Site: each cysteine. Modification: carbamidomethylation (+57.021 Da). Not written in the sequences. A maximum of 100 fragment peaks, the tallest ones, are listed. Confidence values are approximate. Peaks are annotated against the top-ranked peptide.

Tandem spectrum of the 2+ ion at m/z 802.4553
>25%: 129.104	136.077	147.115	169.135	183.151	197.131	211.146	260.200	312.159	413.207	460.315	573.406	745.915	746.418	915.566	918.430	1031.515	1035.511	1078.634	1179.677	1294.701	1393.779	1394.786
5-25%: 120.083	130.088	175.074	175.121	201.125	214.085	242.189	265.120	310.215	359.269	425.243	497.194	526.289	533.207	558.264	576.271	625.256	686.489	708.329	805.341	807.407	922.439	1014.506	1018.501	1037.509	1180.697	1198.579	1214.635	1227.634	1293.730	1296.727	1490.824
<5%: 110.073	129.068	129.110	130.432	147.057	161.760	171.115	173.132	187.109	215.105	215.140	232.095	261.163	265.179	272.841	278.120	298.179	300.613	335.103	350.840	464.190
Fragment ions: 147.115 y1, 260.200 y2, 359.269 y3, 460.315 y4, 573.406 y5, 686.489 y6, 915.566 y8, 1078.634 y9, 1179.677 y10, 1294.701 y11, 1393.779 y12, 1490.824 y13, 745.915 y13++, 211.146 b2, 310.215 b3, 425.243 b4, 526.289 b5, 918.430 b8, 1031.515 b9, 129.104 y1-H2O, 130.088 y1-NH3, 242.189 y2-H2O, 1227.634 b11-H2O, 183.151 a2, 169.135 internal PV-CO, 173.132 internal TV-CO, 187.109 internal VD-CO, 197.131 internal PV, 201.125 internal TV, 215.105 internal VD, 215.140 internal LT, 265.120 internal TY, 312.159 internal PVD, 413.207 internal PVDT, 576.271 internal PVDTY, 136.077 imm Y, 746.418 y13++ M+1, 1394.786 y12 M+1
Call: IPVDTYNN[Deamidated]ILTVLK (moderate, 70%); else IPVDTYN[Deamidated]NILTVLK (very weak, 25%)
The doubt is over which residue is modified.
Protein match: Vacuolar protein sorting-associated protein 35 (VPS35, Q96QK1) | Position in protein: 404-417 | Measured neutral mass: 1602.896 Da

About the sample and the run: Species sampled: Homo sapiens. The digest was prepared with trypsin. Fragmented by HCD.